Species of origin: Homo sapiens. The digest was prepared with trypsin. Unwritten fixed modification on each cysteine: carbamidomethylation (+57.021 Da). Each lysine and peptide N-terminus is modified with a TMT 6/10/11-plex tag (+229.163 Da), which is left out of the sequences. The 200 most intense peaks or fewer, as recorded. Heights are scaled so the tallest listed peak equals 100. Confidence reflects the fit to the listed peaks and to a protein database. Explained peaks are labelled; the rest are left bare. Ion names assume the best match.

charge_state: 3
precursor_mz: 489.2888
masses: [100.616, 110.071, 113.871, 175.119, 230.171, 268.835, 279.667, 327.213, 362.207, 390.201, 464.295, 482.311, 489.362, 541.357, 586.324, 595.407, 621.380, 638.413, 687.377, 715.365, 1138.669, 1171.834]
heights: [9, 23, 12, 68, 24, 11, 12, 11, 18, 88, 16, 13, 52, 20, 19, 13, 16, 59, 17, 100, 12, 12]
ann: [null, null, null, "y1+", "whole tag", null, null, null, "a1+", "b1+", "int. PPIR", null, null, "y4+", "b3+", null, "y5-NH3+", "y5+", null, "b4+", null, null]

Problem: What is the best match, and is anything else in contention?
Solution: CPVEIPPIRR, 0.99

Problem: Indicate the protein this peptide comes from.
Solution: Keratinocyte proline-rich protein (KPRP, Q5T749), residues 343 to 352.

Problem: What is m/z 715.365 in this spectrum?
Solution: The peak at m/z 715.365 belongs to b4+, i.e. the first 4 residues (CPVE), charge 1+.